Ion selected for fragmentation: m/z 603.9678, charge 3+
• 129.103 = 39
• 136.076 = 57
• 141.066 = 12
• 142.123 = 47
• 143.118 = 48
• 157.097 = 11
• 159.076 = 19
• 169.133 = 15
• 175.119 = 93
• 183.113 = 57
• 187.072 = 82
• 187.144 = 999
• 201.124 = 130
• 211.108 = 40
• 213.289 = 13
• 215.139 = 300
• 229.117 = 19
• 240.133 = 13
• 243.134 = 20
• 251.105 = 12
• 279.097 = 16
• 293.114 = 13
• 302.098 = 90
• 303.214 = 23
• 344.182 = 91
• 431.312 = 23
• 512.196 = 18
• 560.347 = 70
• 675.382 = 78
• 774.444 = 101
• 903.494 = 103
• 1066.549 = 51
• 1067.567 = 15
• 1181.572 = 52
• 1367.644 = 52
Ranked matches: {"TLEVGEDYEVDEKKR": 0.99}
Formula: C77H124N20O30; Calculated mass: 1808.8792 Da; Explained intensity: 92%; Bonds covered: 12 of 14; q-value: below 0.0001; Observed mass: 1808.882 Da; Residues whose order the peaks leave open: T1-L2, G5-E6
Fragment annotation: a2 187.144, b2 215.139, internal-EV-CO 201.124, y7 903.494, y6 774.444, y1 175.119, b3 344.182, internal-GED 302.098, internal-GE 187.072, y5 675.382, y4 560.347, Y immonium 136.076, y11 1367.644, y9 1181.572, y8 1066.549, internal-EV-H2O 211.108, internal-VG-CO 129.103, y2 303.214, y3 431.312, internal-LE 243.134, internal-EV 229.117, internal-GE-CO 159.076, internal-DY 279.097, internal-YE 293.114, internal-DY-CO 251.105, internal-VG 157.097

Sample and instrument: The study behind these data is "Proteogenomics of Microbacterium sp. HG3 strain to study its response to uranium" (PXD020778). Taxon: Microbacterium sp. Experimental condition: strain: HG3. Proteolysis: trypsin. Source instrument: Q Exactive HF.